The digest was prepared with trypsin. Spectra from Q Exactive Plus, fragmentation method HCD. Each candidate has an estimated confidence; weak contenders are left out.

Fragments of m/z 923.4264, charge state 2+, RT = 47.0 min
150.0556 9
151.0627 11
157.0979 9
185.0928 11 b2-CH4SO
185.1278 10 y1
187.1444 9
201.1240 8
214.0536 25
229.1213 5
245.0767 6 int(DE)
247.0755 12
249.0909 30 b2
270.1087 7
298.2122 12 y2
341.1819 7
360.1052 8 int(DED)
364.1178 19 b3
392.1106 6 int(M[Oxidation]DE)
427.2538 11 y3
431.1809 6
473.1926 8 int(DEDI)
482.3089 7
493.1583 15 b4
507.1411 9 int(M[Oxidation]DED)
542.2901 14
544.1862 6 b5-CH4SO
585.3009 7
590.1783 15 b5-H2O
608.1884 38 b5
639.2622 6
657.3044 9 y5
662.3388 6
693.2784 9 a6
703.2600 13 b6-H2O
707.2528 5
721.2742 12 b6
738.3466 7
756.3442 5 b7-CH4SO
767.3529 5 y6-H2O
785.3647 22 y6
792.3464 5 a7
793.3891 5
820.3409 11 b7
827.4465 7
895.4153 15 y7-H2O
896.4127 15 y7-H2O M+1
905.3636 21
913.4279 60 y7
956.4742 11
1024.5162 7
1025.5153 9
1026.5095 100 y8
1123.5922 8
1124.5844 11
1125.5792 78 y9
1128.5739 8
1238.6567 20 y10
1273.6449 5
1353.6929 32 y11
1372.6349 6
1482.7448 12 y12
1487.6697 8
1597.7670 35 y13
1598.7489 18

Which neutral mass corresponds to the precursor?
1844.838 Da, obtained as 2 × (m/z − 1.00728).

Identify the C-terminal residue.
It is arginine (R).

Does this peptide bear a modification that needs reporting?
Yes. The peptide carries the following: oxidation on M2 and a heavy SILAC label on R15.

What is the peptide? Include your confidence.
{"TM[Oxidation]DEDIVIQQDDEIR[Label:13C(6)15N(4)]": 0.99}

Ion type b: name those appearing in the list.
b2, b3, b4, b5, b6 and b7.

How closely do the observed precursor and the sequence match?
The error is +2.4 ppm relative to the theoretical m/z of 923.4241.